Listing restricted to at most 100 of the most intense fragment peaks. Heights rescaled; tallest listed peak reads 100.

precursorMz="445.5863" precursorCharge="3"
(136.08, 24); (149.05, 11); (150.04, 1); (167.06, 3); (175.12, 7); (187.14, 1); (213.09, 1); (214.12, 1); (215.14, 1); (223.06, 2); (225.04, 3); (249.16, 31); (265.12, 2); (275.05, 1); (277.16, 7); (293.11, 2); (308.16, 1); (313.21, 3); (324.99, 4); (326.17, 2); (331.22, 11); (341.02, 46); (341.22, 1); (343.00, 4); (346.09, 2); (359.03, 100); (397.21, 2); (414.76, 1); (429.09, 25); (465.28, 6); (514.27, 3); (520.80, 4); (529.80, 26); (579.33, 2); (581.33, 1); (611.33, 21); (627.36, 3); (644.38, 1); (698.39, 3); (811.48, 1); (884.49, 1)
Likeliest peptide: IYETLALAERR (almost certain)
Modified residues: none
Calculated monoisotopic mass: 1333.7354 Da
Precursor mass error: +1.3 ppm
Order taken from the database: L5-A6, L7-E9
Peak assignments:
Imm-Y: 136.08
y1: 175.12
a2: 249.16
b2: 277.16
y2-H2O: 313.21
y2: 331.22
y7²⁺: 414.76
y8²⁺: 465.28
y4-NH3: 514.27
y9-H2O²⁺: 520.80
y9²⁺: 529.80
y10²⁺: 611.33
y5-NH3: 627.36
y5: 644.38
y6-NH3: 698.39
y7-NH3: 811.48

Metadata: Source organism: Homo sapiens. Digestion enzyme: trypsin. MS2 fragmentation method: HCD.